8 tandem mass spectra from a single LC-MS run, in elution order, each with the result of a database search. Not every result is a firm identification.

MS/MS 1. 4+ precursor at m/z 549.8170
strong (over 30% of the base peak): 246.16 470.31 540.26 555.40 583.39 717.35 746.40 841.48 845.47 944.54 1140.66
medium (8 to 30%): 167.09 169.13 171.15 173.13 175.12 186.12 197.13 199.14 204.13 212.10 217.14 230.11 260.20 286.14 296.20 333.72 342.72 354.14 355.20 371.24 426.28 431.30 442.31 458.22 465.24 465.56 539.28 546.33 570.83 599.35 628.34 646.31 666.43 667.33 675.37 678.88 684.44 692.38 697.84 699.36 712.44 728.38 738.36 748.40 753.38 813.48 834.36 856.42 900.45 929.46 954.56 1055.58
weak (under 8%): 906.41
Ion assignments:
431.30: y4
546.33: y5
675.37: y6
746.40: y7
845.47: y8
944.54: y9
1140.66: y11
570.83: y11²⁺
628.34: y12²⁺
692.38: y14²⁺
371.24: b3
186.12: b3²⁺
470.31: b4
583.39: b5
684.44: b6
342.72: b6²⁺
1055.58: b10
666.43: b6-H2O
333.72: b6-H2O²⁺
442.31: a4
555.40: a5
169.13: internal-PV-CO
171.15: internal-VV-CO
197.13: internal-PV
199.14: internal-VV
212.10: internal-TQ-H2O
230.11: internal-TQ
296.20: internal-PVV
First choice: RITVITQGADPVVVAEDGKVK as its M+1 isotope
Estimated confidence: 0.99
Competing matches: none

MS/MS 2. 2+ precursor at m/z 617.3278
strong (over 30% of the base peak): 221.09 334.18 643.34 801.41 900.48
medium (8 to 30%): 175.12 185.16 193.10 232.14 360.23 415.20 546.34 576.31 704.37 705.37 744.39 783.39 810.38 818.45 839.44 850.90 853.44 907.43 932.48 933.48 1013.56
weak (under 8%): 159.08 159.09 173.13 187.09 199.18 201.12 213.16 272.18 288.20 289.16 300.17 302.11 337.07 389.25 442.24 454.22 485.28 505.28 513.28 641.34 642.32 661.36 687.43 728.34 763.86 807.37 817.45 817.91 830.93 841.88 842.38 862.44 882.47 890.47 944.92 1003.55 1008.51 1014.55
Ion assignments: no assignments
First choice: unidentified

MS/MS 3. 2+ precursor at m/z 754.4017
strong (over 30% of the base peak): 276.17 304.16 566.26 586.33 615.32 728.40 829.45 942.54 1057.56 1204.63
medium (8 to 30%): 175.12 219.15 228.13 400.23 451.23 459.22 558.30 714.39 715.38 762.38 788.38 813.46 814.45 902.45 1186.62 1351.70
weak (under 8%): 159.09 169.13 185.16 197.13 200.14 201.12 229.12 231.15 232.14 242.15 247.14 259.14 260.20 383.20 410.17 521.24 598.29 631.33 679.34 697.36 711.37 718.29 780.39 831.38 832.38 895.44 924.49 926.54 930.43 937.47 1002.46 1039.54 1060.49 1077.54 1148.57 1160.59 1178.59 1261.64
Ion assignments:
175.12: y1
232.14: y2
400.23: y4
558.30: y6
615.32: y7
728.40: y8
829.45: y9
942.54: y10
1057.56: y11
1204.63: y12
1351.70: y13
304.16: b2
451.23: b3
566.26: b4
679.34: b5
780.39: b6
383.20: y4-NH3
598.29: y7-NH3
1186.62: y12-H2O
762.38: b6-H2O
276.17: a2
201.12: internal-DL-CO
228.13: internal-IGG
229.12: internal-DL
410.17: internal-FFD
First choice: [+57.0215]-VFFDLTIGGTPAGR
Estimated confidence: 0.70
Competing matches: none

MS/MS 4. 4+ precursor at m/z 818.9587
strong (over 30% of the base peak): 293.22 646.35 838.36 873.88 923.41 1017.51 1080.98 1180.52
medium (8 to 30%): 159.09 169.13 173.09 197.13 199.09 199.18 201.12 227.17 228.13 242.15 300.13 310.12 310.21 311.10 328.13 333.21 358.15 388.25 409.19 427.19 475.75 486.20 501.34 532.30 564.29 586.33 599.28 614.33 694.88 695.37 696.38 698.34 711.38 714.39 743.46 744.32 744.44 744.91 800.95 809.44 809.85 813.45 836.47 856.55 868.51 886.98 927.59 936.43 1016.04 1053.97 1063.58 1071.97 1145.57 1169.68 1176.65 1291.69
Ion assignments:
388.25: y3
501.34: y4
743.46: y6
856.55: y7
927.59: y8
1169.68: y10
475.75: b8²⁺
1063.58: b9
532.30: b9²⁺
1291.69: b11
646.35: b11²⁺
694.88: b12²⁺
800.95: b14²⁺
836.47: b15²⁺
1016.04: b19²⁺
201.12: a2
310.21: internal-PVL
First choice: DISERHVLLLDPVLATGNSANQAIELLIQK as its M+2 isotope
Estimated confidence: 0.90
Competing matches: none

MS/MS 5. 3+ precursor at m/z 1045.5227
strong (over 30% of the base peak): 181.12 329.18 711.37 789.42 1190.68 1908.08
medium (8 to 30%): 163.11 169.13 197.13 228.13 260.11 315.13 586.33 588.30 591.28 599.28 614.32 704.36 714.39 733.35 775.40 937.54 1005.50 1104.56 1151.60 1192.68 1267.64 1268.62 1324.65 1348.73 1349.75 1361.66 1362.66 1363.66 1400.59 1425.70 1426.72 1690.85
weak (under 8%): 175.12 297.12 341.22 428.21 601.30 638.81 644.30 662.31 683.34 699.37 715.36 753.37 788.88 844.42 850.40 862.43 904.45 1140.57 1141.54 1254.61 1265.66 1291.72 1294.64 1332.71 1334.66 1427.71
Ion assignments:
789.42: y6
904.45: y7
1005.50: y8
1104.56: y9
1267.64: y10
1324.65: y11
1425.70: y12
315.13: b3
428.21: b4
591.28: b5
704.36: b6
775.40: b7
862.43: b8
1294.64: b12
1363.66: b26²⁺
297.12: b3-H2O
844.42: b8-H2O
1690.85: b17-NH3
First choice: EGQIYLASPYTAAASALTGYVTDPREFLQ as its M+2 isotope
Estimated confidence: 0.99
Competing matches: none

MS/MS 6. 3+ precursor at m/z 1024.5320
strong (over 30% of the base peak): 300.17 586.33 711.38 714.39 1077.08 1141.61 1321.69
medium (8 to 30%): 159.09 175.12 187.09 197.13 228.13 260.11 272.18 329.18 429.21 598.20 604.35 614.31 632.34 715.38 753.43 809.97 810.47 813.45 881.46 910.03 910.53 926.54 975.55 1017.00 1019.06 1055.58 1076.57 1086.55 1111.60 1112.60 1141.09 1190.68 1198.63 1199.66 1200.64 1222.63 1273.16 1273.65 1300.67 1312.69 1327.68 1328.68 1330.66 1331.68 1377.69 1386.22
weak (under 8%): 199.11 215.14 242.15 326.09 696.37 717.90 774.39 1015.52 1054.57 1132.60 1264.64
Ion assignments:
175.12: y1
604.35: y10²⁺
717.90: y12²⁺
753.43: y13²⁺
809.97: y14²⁺
910.03: y16²⁺
975.55: y17²⁺
1019.06: y18²⁺
1076.57: y19²⁺
1141.09: y20²⁺
1222.63: y21²⁺
1273.16: y22²⁺
1321.69: y23²⁺
1386.22: y24²⁺
300.17: b2
429.21: b3
881.46: y7-NH3
1132.60: y20-NH3²⁺
1264.64: y22-NH3²⁺
1312.69: y23-H2O²⁺
1377.69: y24-NH3²⁺
272.18: a2
197.13: internal-VP
199.11: internal-PT
228.13: internal-QV
242.15: internal-VAA
159.09: imm W
810.47: y14²⁺+i
910.53: y16²⁺+i
1077.08: y19²⁺+i
1273.65: y22²⁺+i
First choice: LWEPTYEDSMSLIAQVPLVAAYVYRR as its M+1 isotope
Estimated confidence: 0.99
Competing matches: none

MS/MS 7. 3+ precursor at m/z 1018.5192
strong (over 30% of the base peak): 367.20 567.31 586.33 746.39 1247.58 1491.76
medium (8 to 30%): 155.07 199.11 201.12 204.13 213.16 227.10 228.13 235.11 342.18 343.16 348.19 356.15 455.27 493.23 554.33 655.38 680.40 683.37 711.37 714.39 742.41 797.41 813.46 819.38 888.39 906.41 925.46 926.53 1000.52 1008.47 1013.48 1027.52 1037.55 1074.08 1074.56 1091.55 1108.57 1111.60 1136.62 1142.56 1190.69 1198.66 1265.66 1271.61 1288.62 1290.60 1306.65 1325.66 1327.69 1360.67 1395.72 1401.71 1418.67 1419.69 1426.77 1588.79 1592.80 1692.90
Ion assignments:
204.13: y2
367.20: y3
567.31: y5
680.40: y6
1037.55: y9
1136.62: y10
1265.66: y11
1491.76: y13
746.39: y13²⁺
1592.80: y14
228.13: b3
343.16: b4
819.38: b8
906.41: b9
1247.58: b12
1360.67: b13
1108.57: y20-NH3²⁺
888.39: b9-H2O
199.11: internal-TP
201.12: internal-VT
213.16: internal-IV
227.10: internal-PE
342.18: internal-PPF
356.15: internal-PEE
455.27: internal-PPFI
554.33: internal-PPFIV
655.38: internal-PPFIVT
First choice: VAGDTIMMSPPFIVTPEEVDELISIYGK as its M+2 isotope
Estimated confidence: 0.99
Competing matches: none

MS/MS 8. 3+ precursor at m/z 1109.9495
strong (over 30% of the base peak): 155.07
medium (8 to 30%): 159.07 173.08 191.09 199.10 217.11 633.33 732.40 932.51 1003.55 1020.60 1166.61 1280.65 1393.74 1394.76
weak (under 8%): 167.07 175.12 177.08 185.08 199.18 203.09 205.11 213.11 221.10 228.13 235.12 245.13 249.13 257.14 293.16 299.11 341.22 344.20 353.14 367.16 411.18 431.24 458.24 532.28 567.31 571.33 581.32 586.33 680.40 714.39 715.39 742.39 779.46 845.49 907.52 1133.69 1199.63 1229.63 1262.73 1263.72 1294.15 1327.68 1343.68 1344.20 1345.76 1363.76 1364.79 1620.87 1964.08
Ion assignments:
175.12: y1
431.24: y4
532.28: y5
633.33: y6
732.40: y7
845.49: y8
932.51: y9
1003.55: y10
1166.61: y11
1280.65: y12
1393.74: y13
1620.87: y15
581.32: b6
680.40: b7
779.46: b8
907.52: b9
1020.60: b10
1133.69: b11
1262.73: b12
1363.76: b13
714.39: y7-H2O
1345.76: b13-H2O
341.22: internal-VQL
344.20: internal-PFV
458.24: internal-PFVN
First choice: IEGPIAVVQLLETPFVNLINYASLVTTNAAR as its M+1 isotope
Estimated confidence: 0.98
Competing matches: none

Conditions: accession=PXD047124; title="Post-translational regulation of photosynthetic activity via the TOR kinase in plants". Sample origin: Nicotiana benthamiana. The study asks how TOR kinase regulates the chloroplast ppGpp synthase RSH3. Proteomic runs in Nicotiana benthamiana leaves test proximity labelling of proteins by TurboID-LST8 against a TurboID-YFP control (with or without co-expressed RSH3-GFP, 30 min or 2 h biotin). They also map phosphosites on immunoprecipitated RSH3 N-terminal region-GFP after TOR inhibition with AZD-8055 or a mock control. Recorded for this sample: material: leaf; treatment: vehicle (DMSO). Protein cleavage by trypsin. Setup: Q Exactive, HCD.